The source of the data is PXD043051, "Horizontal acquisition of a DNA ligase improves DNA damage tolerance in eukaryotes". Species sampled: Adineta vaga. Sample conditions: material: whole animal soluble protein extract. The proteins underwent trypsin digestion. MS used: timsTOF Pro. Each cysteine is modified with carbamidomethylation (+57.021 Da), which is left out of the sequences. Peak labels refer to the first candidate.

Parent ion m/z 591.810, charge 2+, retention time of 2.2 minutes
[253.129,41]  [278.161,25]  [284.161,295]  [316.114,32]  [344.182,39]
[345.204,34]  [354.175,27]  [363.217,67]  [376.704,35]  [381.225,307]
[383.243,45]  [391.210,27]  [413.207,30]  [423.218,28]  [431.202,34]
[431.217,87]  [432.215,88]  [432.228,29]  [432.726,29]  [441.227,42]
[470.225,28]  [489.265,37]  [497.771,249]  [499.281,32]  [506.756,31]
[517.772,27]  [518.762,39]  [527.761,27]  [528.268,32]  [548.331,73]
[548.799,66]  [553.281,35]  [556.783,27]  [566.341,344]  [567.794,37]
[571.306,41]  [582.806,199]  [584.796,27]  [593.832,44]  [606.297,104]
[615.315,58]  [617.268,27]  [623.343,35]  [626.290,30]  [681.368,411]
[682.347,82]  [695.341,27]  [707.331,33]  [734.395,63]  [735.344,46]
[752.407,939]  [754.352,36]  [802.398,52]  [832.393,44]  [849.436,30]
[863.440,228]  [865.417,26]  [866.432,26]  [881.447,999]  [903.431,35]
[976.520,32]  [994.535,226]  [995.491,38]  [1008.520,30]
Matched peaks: -
Top hit: unknown
Measured neutral mass: 1181.605 Da